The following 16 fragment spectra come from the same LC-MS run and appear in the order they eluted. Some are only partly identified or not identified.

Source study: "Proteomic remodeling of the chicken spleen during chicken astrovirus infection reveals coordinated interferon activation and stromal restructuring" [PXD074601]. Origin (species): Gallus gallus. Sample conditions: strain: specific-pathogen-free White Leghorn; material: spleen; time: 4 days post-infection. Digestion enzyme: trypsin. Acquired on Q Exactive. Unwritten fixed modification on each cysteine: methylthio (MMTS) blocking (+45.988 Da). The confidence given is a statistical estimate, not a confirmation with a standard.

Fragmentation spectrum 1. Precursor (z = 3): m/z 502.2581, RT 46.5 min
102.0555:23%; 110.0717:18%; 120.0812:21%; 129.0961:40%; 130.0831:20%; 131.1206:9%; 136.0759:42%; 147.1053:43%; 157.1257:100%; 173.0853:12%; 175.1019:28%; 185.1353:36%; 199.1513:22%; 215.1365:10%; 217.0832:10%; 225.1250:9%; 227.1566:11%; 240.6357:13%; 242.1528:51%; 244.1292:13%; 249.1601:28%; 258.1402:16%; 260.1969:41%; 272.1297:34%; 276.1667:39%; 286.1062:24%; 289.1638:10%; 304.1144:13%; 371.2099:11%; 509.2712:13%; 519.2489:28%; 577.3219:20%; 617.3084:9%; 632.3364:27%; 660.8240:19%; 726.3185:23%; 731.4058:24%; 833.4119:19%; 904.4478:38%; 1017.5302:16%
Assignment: ALSSELANARDETK
ID confidence: 0.90
Also possible: -
Peak identities: 904.45 -> y8 | 102.06 -> immonium E | 660.82 -> y12²⁺ | 833.41 -> y7 | 1017.53 -> y9 | 509.27 -> y9²⁺ | 617.31 -> y11²⁺

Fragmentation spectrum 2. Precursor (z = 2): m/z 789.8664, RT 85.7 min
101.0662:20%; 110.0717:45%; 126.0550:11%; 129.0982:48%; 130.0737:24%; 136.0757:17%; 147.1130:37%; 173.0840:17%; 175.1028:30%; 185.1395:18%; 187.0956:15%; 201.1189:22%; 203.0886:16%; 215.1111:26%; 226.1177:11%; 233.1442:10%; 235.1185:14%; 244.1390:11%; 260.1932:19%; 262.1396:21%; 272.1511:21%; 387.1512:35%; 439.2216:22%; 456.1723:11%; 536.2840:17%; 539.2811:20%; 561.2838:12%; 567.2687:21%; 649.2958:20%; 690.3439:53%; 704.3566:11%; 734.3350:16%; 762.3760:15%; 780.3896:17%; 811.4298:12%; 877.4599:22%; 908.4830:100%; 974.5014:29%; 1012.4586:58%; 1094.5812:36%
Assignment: MALNHPYFDDLDK
ID confidence: 0.90
Also possible: -
Peak identities: 1012.46 -> y8 | 110.07 -> immonium H | 147.11 -> y1 | 262.14 -> y2 | 567.27 -> b5 | 136.08 -> immonium Y | 734.34 -> y6-H2O | 203.09 -> b2

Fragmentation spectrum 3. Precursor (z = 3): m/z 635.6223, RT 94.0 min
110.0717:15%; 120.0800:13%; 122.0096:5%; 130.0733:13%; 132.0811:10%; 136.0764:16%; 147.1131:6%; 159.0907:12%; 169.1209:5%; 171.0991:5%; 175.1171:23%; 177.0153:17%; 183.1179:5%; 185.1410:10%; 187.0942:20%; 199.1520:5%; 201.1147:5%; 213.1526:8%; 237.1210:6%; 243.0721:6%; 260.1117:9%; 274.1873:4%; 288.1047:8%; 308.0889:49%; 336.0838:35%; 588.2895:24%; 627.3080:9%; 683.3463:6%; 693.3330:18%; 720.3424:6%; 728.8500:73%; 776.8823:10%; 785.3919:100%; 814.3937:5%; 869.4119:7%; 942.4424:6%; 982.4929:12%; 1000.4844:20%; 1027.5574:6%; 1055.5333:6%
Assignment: CWIADNRPSIDFHER
ID confidence: 0.90
Also possible: -
Peak identities: 785.39 -> y13²⁺ | 728.85 -> y12²⁺ | 308.09 -> a2 | 336.08 -> b2 | 588.29 -> y4 | 175.12 -> y1 | 1000.48 -> y8 | 693.33 -> y11²⁺ | 110.07 -> immonium H | 120.08 -> immonium F | 159.09 -> immonium W | 776.88 -> y13-NH3²⁺ | 627.31 -> y10-NH3²⁺ | 720.34 -> y12-NH3²⁺ | 122.01 -> a1

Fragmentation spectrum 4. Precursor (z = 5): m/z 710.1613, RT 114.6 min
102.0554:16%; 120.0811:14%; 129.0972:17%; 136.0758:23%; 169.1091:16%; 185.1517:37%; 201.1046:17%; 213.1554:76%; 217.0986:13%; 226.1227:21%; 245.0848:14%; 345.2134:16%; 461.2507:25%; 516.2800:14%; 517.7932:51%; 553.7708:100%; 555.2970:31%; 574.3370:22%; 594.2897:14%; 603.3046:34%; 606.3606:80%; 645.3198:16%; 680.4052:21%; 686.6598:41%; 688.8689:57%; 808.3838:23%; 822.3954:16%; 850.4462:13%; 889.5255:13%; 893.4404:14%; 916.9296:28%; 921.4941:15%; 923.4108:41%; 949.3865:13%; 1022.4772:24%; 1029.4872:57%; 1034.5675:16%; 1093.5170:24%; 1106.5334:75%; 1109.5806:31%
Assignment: KPGYHAPVALLNDIPQSTEQYDPFAEHRPQK
ID confidence: 0.90
Also possible: -
Peak identities: 1029.49 -> y17²⁺ | 688.87 -> b13²⁺ | 517.79 -> b10²⁺ | 686.66 -> y17³⁺ | 555.30 -> y9²⁺ | 1109.58 -> y9 | 916.93 -> y15²⁺ | 461.25 -> b9²⁺ | 136.08 -> immonium Y | 574.34 -> b11²⁺ | 1034.57 -> b10 | 102.06 -> immonium E | 921.49 -> b9 | 120.08 -> immonium F
Probable co-eluting peptide: DELHVVEAEALDYEGNPTK, 3+, precursor 710.34. Ions: 345.21 -> y3 | 516.28 -> y5 | 594.29 -> b5 | 645.32 -> y6 | 808.38 -> y7 | 822.40 -> b7 | 893.44 -> b8 | 923.41 -> y8 | 1022.48 -> b9 | 1093.52 -> b10

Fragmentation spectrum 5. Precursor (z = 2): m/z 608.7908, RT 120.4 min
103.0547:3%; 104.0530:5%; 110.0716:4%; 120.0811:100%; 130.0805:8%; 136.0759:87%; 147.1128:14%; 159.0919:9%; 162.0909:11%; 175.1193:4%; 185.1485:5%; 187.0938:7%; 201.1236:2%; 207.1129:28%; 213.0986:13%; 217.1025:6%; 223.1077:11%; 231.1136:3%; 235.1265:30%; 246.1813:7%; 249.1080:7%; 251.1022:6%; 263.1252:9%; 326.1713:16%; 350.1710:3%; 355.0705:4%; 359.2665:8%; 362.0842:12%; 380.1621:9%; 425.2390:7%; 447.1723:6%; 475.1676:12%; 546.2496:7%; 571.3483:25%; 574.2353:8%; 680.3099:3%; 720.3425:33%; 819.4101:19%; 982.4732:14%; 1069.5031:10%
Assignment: FSYVCPDLVK
ID confidence: 0.99
Also possible: -
Peak identities: 120.08 -> immonium F | 136.08 -> immonium Y | 720.34 -> y6 | 207.11 -> a2 | 571.35 -> y5 | 819.41 -> y7 | 326.17 -> internal PDL | 147.11 -> y1 | 982.47 -> y8 | 362.08 -> internal CPD | 475.17 -> internal CPDL | 223.11 -> internal SY-CO | 1069.50 -> y9 | 380.16 -> b3-H2O | 359.27 -> y3 | 425.24 -> internal PDLV | 246.18 -> y2 | 251.10 -> internal SY | 350.17 -> internal SYV

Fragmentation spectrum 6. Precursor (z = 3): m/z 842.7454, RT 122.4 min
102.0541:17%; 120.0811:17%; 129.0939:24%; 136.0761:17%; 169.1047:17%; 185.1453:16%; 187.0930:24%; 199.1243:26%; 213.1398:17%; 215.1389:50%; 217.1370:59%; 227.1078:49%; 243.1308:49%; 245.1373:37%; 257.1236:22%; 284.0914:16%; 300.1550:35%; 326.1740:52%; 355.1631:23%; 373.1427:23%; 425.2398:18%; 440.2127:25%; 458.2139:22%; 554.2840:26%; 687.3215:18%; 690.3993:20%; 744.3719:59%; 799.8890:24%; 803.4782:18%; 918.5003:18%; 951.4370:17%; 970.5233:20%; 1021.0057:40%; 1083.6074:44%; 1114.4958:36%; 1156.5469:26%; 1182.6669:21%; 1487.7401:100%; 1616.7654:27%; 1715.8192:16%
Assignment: IEGDAPEVVEPEDDLDIMLGNKK
ID confidence: 0.90
Also possible: -
Peak identities: 1487.74 -> y13 | 744.37 -> y13²⁺ | 215.14 -> a2 | 243.13 -> b2 | 1021.01 -> y18²⁺ | 300.16 -> b3 | 1616.77 -> y14 | 799.89 -> y14-H2O²⁺ | 690.40 -> y6 | 687.32 -> y12-NH3²⁺ | 425.24 -> internal PEVV | 918.50 -> y8 | 803.48 -> y7 | 102.05 -> immonium E | 1715.82 -> y15

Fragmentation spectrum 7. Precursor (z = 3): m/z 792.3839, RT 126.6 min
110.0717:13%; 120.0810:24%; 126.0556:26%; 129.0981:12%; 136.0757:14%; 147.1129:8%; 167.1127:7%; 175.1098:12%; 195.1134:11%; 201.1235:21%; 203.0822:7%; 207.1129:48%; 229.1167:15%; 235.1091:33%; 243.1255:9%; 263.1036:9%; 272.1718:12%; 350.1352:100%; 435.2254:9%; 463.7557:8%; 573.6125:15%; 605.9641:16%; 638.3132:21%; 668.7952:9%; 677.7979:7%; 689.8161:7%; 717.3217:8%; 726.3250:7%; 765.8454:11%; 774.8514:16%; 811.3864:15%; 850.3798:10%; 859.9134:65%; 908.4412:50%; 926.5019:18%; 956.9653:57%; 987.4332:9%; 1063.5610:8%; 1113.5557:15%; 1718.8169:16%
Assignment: SFDIPPPPMQSDHPFFSTISK
ID confidence: 0.90
Also possible: -
Peak identities: 350.14 -> b3 | 859.91 -> y15²⁺ | 956.97 -> y17²⁺ | 908.44 -> y16²⁺ | 207.11 -> a2 | 235.11 -> b2 | 120.08 -> immonium F | 201.12 -> internal IS | 926.50 -> y8 | 1718.82 -> y15 | 811.39 -> y14²⁺ | 229.12 -> internal DI | 110.07 -> immonium H | 195.11 -> internal PP | 263.10 -> internal FD | 147.11 -> y1 | 463.76 -> y8²⁺ | 1063.56 -> y9

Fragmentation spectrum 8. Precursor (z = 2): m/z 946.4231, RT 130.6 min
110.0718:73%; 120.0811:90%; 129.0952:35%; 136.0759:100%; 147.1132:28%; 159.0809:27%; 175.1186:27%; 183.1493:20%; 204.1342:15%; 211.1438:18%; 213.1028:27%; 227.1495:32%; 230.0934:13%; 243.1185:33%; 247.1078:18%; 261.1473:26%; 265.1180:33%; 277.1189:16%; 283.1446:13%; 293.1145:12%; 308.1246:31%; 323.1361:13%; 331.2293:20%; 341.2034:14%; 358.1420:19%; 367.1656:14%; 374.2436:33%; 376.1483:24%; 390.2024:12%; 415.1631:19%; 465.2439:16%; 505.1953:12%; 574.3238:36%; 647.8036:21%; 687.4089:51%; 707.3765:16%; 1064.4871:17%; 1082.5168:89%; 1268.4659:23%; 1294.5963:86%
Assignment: EYTGFPDPYDELNFGK
ID confidence: 0.90
Also possible: -
Peak identities: 136.08 -> immonium Y | 120.08 -> immonium F | 1082.52 -> y9 | 1294.60 -> y11 | 265.12 -> a2 | 147.11 -> y1 | 376.15 -> b3-H2O | 647.80 -> y11²⁺ | 707.38 -> y6 | 465.24 -> y4 | 204.13 -> y2 | 293.11 -> b2 | 505.20 -> internal PYDE

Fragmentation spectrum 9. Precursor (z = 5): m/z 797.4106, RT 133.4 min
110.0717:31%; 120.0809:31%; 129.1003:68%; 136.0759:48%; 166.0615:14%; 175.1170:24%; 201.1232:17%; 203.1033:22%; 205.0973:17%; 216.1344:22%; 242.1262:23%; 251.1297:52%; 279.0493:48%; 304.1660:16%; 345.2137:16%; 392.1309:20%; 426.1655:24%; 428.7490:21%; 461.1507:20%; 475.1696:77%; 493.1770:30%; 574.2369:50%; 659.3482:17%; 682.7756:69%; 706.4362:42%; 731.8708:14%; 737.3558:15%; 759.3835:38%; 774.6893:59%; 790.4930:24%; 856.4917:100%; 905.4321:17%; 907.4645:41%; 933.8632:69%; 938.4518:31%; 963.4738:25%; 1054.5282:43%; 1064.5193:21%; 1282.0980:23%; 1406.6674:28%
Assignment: LHDEEIRELQAQLQEQHIQIDMDVSKPDLTAALR
ID confidence: 0.60
Also possible: -
Peak identities: 856.49 -> y8 | 907.46 -> y24³⁺ | 110.07 -> immonium H | 938.45 -> b23³⁺ | 175.12 -> y1 | 428.75 -> y8²⁺ | 737.36 -> b6 | 731.87 -> b12²⁺

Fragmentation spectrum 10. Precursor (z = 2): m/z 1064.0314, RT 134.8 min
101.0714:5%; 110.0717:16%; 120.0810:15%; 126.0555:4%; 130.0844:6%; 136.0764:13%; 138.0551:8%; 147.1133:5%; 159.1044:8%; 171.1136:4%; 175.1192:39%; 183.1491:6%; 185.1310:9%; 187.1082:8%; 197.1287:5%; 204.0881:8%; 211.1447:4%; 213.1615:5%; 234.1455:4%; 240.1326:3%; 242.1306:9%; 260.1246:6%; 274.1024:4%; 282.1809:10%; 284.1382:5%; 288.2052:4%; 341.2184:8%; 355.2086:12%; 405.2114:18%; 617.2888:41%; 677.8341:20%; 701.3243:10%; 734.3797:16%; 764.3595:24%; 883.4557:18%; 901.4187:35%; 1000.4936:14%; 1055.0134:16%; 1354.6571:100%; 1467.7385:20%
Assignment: LSVSSADLPAWVHFPDTER
ID confidence: 0.90
Also possible: -
Peak identities: 1354.66 -> y11 | 617.29 -> y5 | 175.12 -> y1 | 901.42 -> y7 | 764.36 -> y6 | 677.83 -> y11²⁺ | 1467.74 -> y12 | 405.21 -> y3 | 110.07 -> immonium H | 1055.01 -> precursor-H2O²⁺ | 734.38 -> y12²⁺ | 120.08 -> immonium F | 1000.49 -> y8 | 282.18 -> b3-H2O | 187.11 -> internal SV | 183.15 -> internal LP-CO | 274.10 -> internal SAD | 211.14 -> internal LP

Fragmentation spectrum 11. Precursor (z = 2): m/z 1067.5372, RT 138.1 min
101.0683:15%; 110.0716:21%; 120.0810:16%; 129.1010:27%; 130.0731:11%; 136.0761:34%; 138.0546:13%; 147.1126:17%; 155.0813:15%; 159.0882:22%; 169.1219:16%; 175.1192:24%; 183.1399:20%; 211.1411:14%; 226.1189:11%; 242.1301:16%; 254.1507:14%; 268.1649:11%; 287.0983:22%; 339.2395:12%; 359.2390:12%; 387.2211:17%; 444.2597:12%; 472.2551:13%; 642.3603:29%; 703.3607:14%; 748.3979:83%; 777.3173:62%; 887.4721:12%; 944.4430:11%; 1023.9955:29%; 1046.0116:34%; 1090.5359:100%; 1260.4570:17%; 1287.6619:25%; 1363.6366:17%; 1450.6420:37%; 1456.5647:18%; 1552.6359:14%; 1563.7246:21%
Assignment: VGPLGFLSTGDPNMPGNYGLK
ID confidence: 0.90
Also possible: -
Peak identities: 1090.54 -> y10 | 748.40 -> y7 | 1450.64 -> y14 | 136.08 -> immonium Y | 129.10 -> a2 | 1563.72 -> y15 | 1363.64 -> y13 | 147.11 -> y1 | 120.08 -> immonium F | 254.15 -> b3 | 268.16 -> internal GPL

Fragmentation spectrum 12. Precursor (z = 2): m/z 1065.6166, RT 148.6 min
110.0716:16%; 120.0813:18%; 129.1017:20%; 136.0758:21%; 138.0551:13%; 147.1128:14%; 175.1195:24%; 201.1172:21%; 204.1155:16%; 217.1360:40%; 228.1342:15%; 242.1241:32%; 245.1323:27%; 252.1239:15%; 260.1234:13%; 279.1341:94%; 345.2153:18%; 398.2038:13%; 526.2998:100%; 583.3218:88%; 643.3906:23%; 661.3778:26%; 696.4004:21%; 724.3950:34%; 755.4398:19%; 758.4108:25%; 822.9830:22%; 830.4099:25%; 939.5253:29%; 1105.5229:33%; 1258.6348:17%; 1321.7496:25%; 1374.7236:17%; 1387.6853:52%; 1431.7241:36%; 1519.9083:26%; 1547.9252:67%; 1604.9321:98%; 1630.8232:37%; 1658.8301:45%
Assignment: GVSLELRPGEVLALLGPPGAGK
ID confidence: 0.90
Also possible: -
Peak identities: 526.30 -> y6 | 1604.93 -> b16 | 583.32 -> y7 | 1547.93 -> b15 | 661.38 -> b13²⁺ | 1321.75 -> b13 | 822.98 -> y17²⁺ | 696.40 -> y8 | 129.10 -> a2 | 755.44 -> b7 | 147.11 -> y1

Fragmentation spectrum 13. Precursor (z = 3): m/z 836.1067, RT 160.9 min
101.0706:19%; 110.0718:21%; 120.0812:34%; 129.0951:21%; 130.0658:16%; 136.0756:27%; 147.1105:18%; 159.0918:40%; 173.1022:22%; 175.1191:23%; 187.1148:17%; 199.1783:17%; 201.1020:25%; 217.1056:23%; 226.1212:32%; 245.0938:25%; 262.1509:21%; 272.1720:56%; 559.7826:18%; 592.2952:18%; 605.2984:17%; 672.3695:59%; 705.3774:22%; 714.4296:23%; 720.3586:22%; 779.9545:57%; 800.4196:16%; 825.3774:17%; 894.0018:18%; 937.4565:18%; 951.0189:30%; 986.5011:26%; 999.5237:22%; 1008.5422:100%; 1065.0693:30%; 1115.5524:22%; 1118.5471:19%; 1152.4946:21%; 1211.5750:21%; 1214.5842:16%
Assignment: IGNQELWLLPQVEWQPGETLR
ID confidence: 0.90
Also possible: -
Peak identities: 672.37 -> y6 | 159.09 -> immonium W | 986.50 -> y8 | 175.12 -> y1 | 1115.55 -> y9 | 720.36 -> y12²⁺ | 101.07 -> immonium Q | 800.42 -> y7

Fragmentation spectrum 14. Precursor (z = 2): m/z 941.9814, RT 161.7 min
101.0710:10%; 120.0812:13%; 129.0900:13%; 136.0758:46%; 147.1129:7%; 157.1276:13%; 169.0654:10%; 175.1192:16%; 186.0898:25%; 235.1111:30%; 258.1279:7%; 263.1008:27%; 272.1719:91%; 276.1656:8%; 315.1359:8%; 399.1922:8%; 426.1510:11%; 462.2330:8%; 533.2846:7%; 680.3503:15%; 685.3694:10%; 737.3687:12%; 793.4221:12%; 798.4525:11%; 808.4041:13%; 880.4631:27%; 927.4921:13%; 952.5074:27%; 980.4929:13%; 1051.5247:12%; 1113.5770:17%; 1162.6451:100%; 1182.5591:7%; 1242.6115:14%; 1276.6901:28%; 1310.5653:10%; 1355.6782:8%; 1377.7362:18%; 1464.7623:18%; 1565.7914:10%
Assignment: ALVDELEWEIAQVDPR
ID confidence: 0.99
Also possible: -
Peak identities: 272.17 -> y2 | 1113.58 -> y9 | 175.12 -> y1 | 1242.61 -> y10 | 927.49 -> y8 | 798.45 -> y7 | 685.37 -> y6 | 101.07 -> immonium Q | 1355.68 -> y11

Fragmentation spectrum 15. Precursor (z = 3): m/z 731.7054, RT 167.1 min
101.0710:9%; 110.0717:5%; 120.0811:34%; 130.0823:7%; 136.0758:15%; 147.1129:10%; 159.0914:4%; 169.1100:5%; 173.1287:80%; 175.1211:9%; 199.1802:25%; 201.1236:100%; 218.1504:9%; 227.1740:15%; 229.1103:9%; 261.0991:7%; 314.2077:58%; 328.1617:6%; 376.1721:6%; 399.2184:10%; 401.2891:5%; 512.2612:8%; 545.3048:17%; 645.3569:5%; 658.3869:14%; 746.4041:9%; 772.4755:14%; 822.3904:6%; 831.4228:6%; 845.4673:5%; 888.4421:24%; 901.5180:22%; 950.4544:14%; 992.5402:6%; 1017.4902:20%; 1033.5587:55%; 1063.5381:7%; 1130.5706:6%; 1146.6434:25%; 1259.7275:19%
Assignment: NFHIFYQLLEGGEEDLLR
ID confidence: 0.99
Also possible: -
Peak identities: 120.08 -> immonium F | 888.44 -> y8 | 1017.49 -> y9 | 136.08 -> immonium Y | 950.45 -> b7 | 101.07 -> immonium Q | 175.12 -> y1 | 512.26 -> b4 | 1063.54 -> b8 | 831.42 -> y7 | 1130.57 -> y10 | 822.39 -> b6 | 401.29 -> y3 | 645.36 -> y5 | 110.07 -> immonium H

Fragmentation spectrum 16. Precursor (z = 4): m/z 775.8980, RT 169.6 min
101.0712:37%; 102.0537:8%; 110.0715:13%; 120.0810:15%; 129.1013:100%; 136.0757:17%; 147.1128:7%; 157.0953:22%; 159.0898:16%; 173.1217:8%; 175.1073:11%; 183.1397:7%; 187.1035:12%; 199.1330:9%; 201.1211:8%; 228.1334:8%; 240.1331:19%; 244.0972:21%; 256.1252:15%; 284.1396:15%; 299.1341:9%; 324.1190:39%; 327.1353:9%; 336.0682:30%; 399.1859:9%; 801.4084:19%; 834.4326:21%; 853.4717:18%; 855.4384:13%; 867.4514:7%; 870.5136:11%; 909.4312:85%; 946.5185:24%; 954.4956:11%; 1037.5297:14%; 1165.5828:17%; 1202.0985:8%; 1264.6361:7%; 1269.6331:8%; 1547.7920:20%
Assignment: GVQDTVVGEGTHFLIPWVQKPIIFDCR
ID confidence: 0.90
Also possible: -
Peak identities: 129.10 -> a2 | 909.43 -> y7 | 324.12 -> y2 | 101.07 -> immonium Q | 157.10 -> b2 | 834.43 -> y21³⁺ | 1547.79 -> y12 | 801.41 -> y20³⁺ | 1165.58 -> y9 | 159.09 -> immonium W | 284.14 -> internal PW | 120.08 -> immonium F | 1037.53 -> y8 | 110.07 -> immonium H | 228.13 -> internal VQ | 201.12 -> internal TV | 102.05 -> immonium E | 867.45 -> y22³⁺ | 1264.64 -> y10